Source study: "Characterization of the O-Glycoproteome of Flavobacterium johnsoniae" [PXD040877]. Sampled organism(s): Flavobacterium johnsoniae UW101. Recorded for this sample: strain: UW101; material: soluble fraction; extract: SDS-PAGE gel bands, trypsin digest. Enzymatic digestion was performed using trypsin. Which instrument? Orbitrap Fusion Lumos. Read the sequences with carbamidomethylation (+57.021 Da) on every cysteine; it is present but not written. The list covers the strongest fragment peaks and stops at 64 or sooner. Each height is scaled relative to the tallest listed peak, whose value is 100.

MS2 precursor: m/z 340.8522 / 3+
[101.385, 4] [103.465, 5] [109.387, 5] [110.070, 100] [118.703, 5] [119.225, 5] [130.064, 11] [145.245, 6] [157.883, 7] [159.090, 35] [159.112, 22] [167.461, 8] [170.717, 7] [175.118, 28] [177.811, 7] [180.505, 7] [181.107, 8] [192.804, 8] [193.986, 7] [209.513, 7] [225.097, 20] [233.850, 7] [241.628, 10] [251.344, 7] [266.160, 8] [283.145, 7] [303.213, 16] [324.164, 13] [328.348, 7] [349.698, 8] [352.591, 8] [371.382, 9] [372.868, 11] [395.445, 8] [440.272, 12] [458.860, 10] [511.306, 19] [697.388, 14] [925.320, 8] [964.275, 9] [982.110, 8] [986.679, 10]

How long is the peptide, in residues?
8 amino acid residues.

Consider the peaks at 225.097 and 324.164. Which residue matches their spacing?
Between the peaks lies a gap of 99.067, matching valine (V), for which the residue mass is 99.068.

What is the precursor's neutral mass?
1019.535 Da, where the mass equals 3 times (m/z − 1.00728).

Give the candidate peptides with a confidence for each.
{"HSVWAHKR": 0.99}

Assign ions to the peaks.
immonium H (110.070) | immonium W (159.090) | y1 (175.118) | b2 (225.097) | y4 (511.306) | y2 (303.213) | y5 (697.388) | b3 (324.164) | y3 (440.272) | internal-HK (266.160)